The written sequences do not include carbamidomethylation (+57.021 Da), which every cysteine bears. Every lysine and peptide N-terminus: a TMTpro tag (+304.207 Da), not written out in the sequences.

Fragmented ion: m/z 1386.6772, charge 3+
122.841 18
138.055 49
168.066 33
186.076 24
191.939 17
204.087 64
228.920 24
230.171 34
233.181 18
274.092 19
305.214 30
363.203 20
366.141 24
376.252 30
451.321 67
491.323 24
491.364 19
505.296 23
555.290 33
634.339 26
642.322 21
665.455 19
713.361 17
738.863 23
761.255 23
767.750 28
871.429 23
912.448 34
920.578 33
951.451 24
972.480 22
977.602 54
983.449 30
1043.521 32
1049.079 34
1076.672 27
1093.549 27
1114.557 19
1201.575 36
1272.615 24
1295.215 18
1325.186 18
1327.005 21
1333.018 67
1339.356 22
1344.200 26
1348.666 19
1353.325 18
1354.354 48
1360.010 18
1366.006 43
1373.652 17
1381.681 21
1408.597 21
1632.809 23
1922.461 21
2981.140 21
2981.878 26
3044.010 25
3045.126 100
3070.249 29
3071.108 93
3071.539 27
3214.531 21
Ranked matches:
- AEETGM(ox)S(ph)SEDDGLPRSPPEMSLLHDVGPGTTIK (prob. 30%)
- AEET(ph)GM(ox)SSEDDGLPRSPPEMSLLHDVGPGTTIK (prob. 30%)
- AEETGM(ox)SS(ph)EDDGLPRSPPEMSLLHDVGPGTTIK (prob. 15%)
- AEETGM(ox)SSEDDGLPRS(ph)PPEMSLLHDVGPGTTIK (prob. 10%)
Same sequence; the site is what is uncertain.
Species: Mus musculus | Precursor neutral mass: 4157.010 Da
Assignments (best match): y1 = 451.321, y3 = 665.455, y6 = 920.578, y7 = 977.602, y8 = 1076.672, b1 = 376.252, b2 = 505.296, b3 = 634.339, y22-17^2 = 1295.215, intact tag = 305.214

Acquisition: Taxon: Mus musculus. Sample conditions: material: whole brain; time: postnatal day 21; extract: phosphopeptide immunoaffinity enrichment. Digestion: trypsin. Run on Orbitrap Fusion, fragmented with HCD.